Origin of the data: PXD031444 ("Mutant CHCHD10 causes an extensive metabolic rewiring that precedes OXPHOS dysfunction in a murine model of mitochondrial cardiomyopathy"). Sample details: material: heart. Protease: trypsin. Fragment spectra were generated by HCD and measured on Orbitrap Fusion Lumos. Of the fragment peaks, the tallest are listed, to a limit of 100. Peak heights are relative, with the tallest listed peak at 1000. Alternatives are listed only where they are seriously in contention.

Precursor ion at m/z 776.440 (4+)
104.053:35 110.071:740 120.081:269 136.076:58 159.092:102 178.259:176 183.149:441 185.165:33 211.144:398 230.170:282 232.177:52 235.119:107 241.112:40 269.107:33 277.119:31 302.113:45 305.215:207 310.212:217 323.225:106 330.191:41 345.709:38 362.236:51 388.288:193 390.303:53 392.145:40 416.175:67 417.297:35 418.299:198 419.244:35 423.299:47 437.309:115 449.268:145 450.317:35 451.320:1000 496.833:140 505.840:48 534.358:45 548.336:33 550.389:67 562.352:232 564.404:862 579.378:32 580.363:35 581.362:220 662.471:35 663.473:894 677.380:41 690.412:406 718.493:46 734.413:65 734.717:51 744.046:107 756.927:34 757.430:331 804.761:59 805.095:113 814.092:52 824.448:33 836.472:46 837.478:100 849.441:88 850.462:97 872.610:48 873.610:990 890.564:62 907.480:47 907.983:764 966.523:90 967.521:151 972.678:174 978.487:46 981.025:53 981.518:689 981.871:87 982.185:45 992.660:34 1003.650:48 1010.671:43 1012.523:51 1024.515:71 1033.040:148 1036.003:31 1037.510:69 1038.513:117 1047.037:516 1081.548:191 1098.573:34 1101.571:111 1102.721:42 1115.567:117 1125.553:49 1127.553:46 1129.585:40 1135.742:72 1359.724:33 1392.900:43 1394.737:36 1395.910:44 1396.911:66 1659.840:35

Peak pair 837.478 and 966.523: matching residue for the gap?
That is a gap of 129.045, so it matches glutamate (E) (residue mass 129.043).

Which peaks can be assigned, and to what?
451.32 y1
564.40 y2
663.47 y3
873.61 y5
437.31 y5^2
1010.67 y6
505.84 y6^2
362.24 b1
449.27 b2
562.35 b3
690.41 b4
837.48 b5
966.52 b6
1081.55 b7
757.43 b8^2
850.46 b9^2
907.98 b10^2
981.52 b11^2
1047.04 b12^2
1115.57 b13^2
744.05 b13^3
814.09 b15^3
534.36 a3
183.15 PI-28 internal
211.14 PI internal
235.12 HP internal
241.11 MH-28 internal
269.11 MH internal
277.12 FE internal
302.11 WD internal
310.21 PIV internal
392.15 FED internal
416.18 FMH internal
423.30 PIVL internal
548.34 DK(+304.21) internal
677.38 EDK(+304.21) internal
734.41 DK(+304.21)W internal
824.45 FEDK(+304.21) internal
849.44 DK(+304.21)WD internal
104.05 immonium M
110.07 immonium H
120.08 immonium F
159.09 immonium W
305.22 tag ion

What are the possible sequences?
(+304.21)-GSLQFEDK(+304.21)WDFMHPIVLK(+304.21) [0.99]

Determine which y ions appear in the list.
y1, y2, y3, y5 and y6.